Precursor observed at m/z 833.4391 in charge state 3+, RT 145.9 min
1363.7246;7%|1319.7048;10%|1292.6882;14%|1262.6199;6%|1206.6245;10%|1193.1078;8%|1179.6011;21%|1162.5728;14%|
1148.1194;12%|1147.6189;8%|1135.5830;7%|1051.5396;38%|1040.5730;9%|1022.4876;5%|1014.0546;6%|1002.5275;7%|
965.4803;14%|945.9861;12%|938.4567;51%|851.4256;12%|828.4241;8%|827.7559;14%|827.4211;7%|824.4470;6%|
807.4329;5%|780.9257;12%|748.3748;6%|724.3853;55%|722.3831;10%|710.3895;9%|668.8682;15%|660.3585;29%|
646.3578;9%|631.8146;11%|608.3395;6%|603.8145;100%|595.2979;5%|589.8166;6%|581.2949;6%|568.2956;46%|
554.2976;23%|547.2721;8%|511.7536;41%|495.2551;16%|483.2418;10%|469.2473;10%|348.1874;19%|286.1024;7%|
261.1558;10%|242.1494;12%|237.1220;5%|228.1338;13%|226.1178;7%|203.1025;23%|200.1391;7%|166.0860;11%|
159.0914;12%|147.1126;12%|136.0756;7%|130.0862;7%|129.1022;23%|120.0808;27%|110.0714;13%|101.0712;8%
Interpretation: INEDTRVHGLALQISENLFSNK
Estimated probability: 99%
Chemical formula: C108H176N32O36 | Calculated mass: 2497.2925 Da | Mass error: +1.2 ppm | Matched intensity: 78% | Bonds covered: 18 of 21 | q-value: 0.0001 | Protein match: Monofunctional C1-tetrahydrofolate synthase, mitochondrial (MTHFD1L, Q6UB35) | Residues: 147-168
Annotation: [(101.07, "imm. Q"), (110.07, "imm. H"), (120.08, "imm. F"), (129.10, "y1-H2O+"), (130.09, "y1-NH3+"), (147.11, "y1+"), (166.09, "y3-NH3++"), (200.14, "a2+"), (228.13, "b2+"), (242.15, "internal LQ"), (261.16, "y2+"), (348.19, "y3+"), (483.24, "b8++"), (495.26, "y4+"), (511.75, "b9++"), (568.30, "b10++"), (581.29, "y10-H2O++"), (595.30, "b11-NH3++"), (603.81, "b11++"), (608.34, "y5+"), (660.36, "b12++"), (722.38, "y6+"), (724.39, "b13++"), (780.93, "b14++"), (824.45, "b15++"), (827.76, "precursor-NH3+++"), (828.42, "b7+"), (851.43, "y7+"), (938.46, "y8+"), (945.99, "b17++"), (965.48, "b8+"), (1002.53, "b18++"), (1014.05, "y18++"), (1051.54, "y9+"), (1135.58, "b10+"), (1162.57, "y10-NH3+"), (1179.60, "y10+"), (1193.11, "y21++"), (1206.62, "b11+"), (1292.69, "y11+"), (1319.70, "b12+"), (1363.72, "y12+")]

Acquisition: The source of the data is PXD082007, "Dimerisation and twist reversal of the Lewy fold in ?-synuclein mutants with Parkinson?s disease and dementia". The sample was taken from Homo sapiens. Conditions of this sample: material: brain; extract: sarkosyl-insoluble fraction; method: label-free LC-MS/MS, Q Exactive Plus. Proteolysis was carried out with trypsin. Fragmentation method: HCD.